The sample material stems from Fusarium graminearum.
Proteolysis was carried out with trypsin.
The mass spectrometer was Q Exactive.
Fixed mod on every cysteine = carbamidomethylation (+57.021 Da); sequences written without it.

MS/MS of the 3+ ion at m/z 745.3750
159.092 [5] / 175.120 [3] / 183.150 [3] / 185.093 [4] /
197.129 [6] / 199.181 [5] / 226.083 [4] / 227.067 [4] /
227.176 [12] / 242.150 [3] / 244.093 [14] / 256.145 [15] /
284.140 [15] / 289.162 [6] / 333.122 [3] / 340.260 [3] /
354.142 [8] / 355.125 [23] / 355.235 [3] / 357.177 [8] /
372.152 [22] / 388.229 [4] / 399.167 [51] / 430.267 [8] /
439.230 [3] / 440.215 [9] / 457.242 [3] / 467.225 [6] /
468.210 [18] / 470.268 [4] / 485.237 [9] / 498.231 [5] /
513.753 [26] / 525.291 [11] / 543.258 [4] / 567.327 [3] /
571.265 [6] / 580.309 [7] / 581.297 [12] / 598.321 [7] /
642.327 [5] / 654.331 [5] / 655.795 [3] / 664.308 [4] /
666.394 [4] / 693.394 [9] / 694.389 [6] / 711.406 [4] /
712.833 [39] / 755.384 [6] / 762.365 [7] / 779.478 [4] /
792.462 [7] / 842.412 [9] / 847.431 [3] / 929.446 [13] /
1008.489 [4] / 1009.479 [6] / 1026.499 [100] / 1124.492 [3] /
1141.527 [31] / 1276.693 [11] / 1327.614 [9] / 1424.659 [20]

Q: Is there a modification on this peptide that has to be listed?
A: No reportable modification.

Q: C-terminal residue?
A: Arginine, symbol R.

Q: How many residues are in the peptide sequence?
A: The peptide is 19 residues long.

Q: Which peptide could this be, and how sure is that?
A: QDQILLVPWDPSSTEHVNR (prob. 99%)

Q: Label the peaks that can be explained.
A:
W immonium 159.092
y1 175.120
internal-PS 185.093
internal-VP 197.129
internal-IL-CO 199.181
b2-H2O 226.083
b2-NH3 227.067
internal-IL 227.176
internal-QI 242.150
b2 244.093
internal-PW-CO 256.145
internal-PW 284.140
y2 289.162
internal-ILL 340.260
b3-H2O 354.142
b3-NH3 355.125
internal-QIL 355.235
internal-DQI 357.177
b3 372.152
y3 388.229
internal-PWD 399.167
a4 457.242
b4-H2O 467.225
b4-NH3 468.210
b4 485.237
y9 2+ 513.753
y4 525.291
y10 2+ 571.265
b5-H2O 580.309
b5-NH3 581.297
b5 598.321
y5 654.331
y11-NH3 2+ 655.795
y11 2+ 664.308
b6-H2O 693.394
b6 711.406
y12 2+ 712.833
y6 755.384
y13 2+ 762.365
b7-H2O 792.462
y7 842.412
y8 929.446
y9-H2O 1008.489
y9-NH3 1009.479
y9 1026.499
y10-NH3 1124.492
y10 1141.527
y11 1327.614
y12 1424.659

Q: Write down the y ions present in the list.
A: y1, y2, y3, y4, y5, y6, y7, y8, y9, y10, y11, y12 and y13.

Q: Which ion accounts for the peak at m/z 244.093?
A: The peak at m/z 244.093 belongs to b2, i.e. the first 2 residues (QD), charge 1+.

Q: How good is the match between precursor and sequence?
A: m/z (calc) = 745.3782; error = -4.3 ppm.